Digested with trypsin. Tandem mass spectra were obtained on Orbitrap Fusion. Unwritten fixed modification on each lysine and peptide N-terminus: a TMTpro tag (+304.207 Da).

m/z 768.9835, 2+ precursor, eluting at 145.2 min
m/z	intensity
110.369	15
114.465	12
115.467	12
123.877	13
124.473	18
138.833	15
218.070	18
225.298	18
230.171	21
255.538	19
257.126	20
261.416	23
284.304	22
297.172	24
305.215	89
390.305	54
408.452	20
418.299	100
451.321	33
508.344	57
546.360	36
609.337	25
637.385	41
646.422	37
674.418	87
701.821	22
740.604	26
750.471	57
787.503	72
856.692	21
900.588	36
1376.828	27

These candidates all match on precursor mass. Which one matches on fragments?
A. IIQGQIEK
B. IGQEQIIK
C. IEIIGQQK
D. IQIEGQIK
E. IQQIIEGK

Choose E, IQQIIEGK.

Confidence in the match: 0.99
Peak assignments: [(451.32, "y1"), (508.34, "y2"), (637.39, "y3"), (750.47, "y4"), (418.30, "b1"), (546.36, "b2"), (674.42, "b3"), (787.50, "b4"), (900.59, "b5"), (390.31, "a1"), (646.42, "a3"), (257.13, "int(QQ)"), (305.22, "tag ion")]